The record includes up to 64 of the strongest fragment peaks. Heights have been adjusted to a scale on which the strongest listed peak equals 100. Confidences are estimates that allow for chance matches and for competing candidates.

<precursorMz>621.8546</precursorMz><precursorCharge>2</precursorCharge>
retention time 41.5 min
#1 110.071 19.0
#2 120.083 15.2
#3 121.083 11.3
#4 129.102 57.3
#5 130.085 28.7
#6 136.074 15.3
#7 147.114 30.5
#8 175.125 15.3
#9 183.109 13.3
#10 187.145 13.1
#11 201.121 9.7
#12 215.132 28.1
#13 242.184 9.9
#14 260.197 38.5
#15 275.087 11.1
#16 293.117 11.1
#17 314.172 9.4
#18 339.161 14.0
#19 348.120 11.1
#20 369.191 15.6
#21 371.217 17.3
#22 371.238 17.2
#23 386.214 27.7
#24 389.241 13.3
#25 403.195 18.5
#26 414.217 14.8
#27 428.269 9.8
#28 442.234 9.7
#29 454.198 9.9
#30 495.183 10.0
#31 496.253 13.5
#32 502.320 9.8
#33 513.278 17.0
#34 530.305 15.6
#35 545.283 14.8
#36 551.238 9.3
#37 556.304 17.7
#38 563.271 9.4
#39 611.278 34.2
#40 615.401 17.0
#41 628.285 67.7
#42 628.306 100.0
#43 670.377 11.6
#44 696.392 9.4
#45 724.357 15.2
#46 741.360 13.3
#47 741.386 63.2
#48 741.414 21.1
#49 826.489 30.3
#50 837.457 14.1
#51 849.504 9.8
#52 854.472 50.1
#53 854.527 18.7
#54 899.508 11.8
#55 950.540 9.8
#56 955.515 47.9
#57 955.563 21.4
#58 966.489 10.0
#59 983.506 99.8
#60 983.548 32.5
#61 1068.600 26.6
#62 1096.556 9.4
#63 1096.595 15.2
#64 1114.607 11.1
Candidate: RQEVDILELK 99%
PTMs: none
Calculated mass: 1241.6980 Da
Precursor mass error: -2.7 ppm
Matched intensity: 54%
Bonds covered: 7 of 9
Protein match: Kinesin-like protein KIF15 (Kif15, Q6P9L6)
Residues: 1035-1044
Taxon: Mus musculus
Neutral mass: 1241.695 Da
Order not fixed by the main ion series: R1-E3
Fragment annotation: 129.102 y(1)-H2O, 130.085 y(1)-NH3, 147.114 y(1), 242.184 y(2)-H2O, 260.197 y(2), 386.214 a(3), 389.241 y(3), 414.217 b(3), 496.253 b(4)-NH3, 502.320 y(4), 513.278 b(4), 611.278 b(5)-NH3, 615.401 y(5), 628.306 b(5), 724.357 b(6)-NH3, 741.386 b(6), 837.457 b(7)-NH3, 854.472 b(7), 955.515 a(8), 966.489 b(8)-NH3, 983.506 b(8), 1068.600 y(9)-H2O, 1096.595 b(9)

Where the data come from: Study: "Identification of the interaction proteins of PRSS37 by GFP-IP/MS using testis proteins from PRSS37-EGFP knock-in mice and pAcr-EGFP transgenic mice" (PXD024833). The biological material was derived from Mus musculus. Sample details: material: testis; genotype: PRSS37-EGFP knock-in heterozygous; extract: anti-GFP immunoprecipitation. The protease here was trypsin. The measurements were made on TripleTOF 5600.